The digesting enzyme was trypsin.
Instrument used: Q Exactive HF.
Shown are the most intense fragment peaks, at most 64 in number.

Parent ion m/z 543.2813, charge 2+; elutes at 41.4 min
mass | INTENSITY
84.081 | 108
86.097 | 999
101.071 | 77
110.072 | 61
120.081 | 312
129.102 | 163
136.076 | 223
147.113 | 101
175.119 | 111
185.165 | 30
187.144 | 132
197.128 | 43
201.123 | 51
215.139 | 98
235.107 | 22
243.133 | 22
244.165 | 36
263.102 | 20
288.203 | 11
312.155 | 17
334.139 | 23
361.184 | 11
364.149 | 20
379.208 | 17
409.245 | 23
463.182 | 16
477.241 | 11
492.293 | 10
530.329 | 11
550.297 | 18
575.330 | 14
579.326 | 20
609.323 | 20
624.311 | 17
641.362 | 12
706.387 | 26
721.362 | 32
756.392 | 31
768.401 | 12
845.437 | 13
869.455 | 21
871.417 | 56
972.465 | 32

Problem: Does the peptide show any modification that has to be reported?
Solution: No, none to report.

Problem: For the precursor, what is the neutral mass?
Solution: It is 1084.548 Da, since (m/z − 1.00728) × 2 gives that value.

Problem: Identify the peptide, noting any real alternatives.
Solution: {"LTDFAEYVK": "firm, 99%"}

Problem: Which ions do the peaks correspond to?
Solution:
84.081	K-17 immonium
86.097	L/I immonium
120.081	F immonium
129.102	y1-18
136.076	Y immonium
147.113	y1
187.144	a2
197.128	b2-18
215.139	b2
235.107	int(DF-28)
263.102	int(DF)
312.155	b3-18
334.139	int(DFA)
364.149	int(TDF)
409.245	y3
463.182	int(DFAE)
609.323	y5
756.392	y6
871.417	y7
972.465	y8

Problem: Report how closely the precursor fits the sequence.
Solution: With a calculated m/z of 543.2793, the error comes to +3.7 ppm.

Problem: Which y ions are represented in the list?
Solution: y1, y3, y5, y6, y7 and y8.

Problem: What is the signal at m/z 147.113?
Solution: Ion: y1. m/z: 147.113. Corresponds to the last residue (K), charge 1+.

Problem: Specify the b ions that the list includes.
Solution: b2.